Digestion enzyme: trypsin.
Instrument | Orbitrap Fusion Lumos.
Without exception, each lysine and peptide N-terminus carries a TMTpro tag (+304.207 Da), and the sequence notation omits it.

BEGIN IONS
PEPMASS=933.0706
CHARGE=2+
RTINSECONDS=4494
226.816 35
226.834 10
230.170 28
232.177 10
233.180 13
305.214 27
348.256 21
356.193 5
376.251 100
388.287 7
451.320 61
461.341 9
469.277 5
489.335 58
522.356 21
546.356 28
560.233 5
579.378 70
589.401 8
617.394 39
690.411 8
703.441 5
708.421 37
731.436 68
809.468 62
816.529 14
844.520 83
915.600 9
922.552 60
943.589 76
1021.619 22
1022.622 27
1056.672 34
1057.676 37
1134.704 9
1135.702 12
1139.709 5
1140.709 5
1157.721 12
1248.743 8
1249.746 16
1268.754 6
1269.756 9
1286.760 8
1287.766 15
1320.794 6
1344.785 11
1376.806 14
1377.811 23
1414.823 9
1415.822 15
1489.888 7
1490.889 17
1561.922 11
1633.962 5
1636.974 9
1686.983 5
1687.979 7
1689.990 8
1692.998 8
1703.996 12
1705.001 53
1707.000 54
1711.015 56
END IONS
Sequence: ALGANLVLTEGAK
Confidence: very high
Competing matches: nothing close
PTMs: only the fixed ones
Theoretical neutral mass: 1864.1279 Da
What each peak is: 451.320 = y1 | 522.356 = y2 | 579.378 = y3 | 708.421 = y4 | 809.468 = y5 | 922.552 = y6 | 1021.619 = y7 | 1134.704 = y8 | 1248.743 = y9 | 1376.806 = y11 | 1489.888 = y12 | 376.251 = b1 | 489.335 = b2 | 546.356 = b3 | 617.394 = b4 | 731.436 = b5 | 844.520 = b6 | 943.589 = b7 | 1056.672 = b8 | 1157.721 = b9 | 1286.760 = b10 | 1414.823 = b12 | 690.411 = y4-18 | 1139.709 = b9-18 | 1268.754 = b10-18 | 348.256 = a1 | 461.341 = a2 | 589.401 = a4 | 703.441 = a5 | 816.529 = a6 | 915.600 = a7 | 356.193 = int LGAN | 305.214 = intact tag | 1022.622 = y7 13C | 1057.676 = b8 13C | 1135.702 = y8 13C | 1140.709 = b9-18 13C | 1269.756 = b10-18 13C | 1415.822 = b12 13C